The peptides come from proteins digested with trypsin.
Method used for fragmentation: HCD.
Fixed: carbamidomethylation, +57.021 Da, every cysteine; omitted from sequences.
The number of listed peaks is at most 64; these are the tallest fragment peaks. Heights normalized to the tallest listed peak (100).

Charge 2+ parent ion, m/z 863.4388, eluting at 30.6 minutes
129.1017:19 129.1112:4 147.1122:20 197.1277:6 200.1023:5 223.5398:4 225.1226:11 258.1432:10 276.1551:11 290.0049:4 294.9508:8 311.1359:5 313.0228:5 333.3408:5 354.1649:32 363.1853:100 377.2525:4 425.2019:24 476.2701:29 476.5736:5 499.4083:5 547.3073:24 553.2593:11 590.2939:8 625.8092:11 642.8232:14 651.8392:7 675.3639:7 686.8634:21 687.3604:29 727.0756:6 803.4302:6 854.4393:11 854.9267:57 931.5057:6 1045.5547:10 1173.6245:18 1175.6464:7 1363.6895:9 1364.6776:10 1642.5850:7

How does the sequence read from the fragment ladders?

In neutral form, the 2+ precursor at m/z 863.4388 has a mass of 1724.863 Da.

From a start of water plus a proton (19.018), the y ions read from the C-terminal end:
y1 147.1122: +128.0944 = K
y2 276.1551: +129.0429 = E
y3 363.1853: +87.0302 = S
y4 476.2701: +113.0848 = L/I
y5 547.3073: +71.0372 = A
y6 675.3639: +128.0566 = Q
y7 803.4302: +128.0663 = Q
y8 931.5057: +128.0755 = K
y9 1045.5547: +114.0490 = N
y10 1173.6245: +128.0698 = Q
Difference between MH+ and the last y ion: 552.25 = an unresolved gap

b ladder as read from the N-terminus, with a proton (1.007) as the base:
b ion 225.1226: +224.1153 = an unresolved gap
b ion 354.1649: +129.0423 = E
b ion 425.2019: +71.0370 = A
b ion 553.2593: +128.0574 = Q
b ion 1363.6895: +810.4302 = an unresolved gap
Last b ion to MH+ minus water: 344.17 = an unresolved gap

What the steps support is (224.1153 Da)EAQQNKQQALSEK; they leave the rest open. Mass does not tell L from I, so L stands for either.

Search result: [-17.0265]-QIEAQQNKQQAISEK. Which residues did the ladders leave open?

[-17.0265]-QI weighs 224.116, for the gap of 224.1153.
Total: 1724.869 Da calculated, 1724.863 Da from the precursor.

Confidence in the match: 99%
Assignments: 147.1122 (y1) | 276.1551 (y2) | 363.1853 (y3) | 476.2701 (y4) | 547.3073 (y5) | 675.3639 (y6) | 803.4302 (y7) | 931.5057 (y8) | 1045.5547 (y9) | 1173.6245 (y10) | 686.8634 (y12^2) | 225.1226 (b2) | 354.1649 (b3) | 425.2019 (b4) | 553.2593 (b5) | 590.2939 (b10^2) | 625.8092 (b11^2) | 1363.6895 (b12) | 129.1017 (y1-18) | 258.1432 (y2-18) | 642.8232 (y11-17^2) | 197.1277 (a2) | 854.4393 (p-18^2) | 854.9267 (p-17^2) | 200.1023 (AQ internal) | 687.3604 (y12^2 iso1)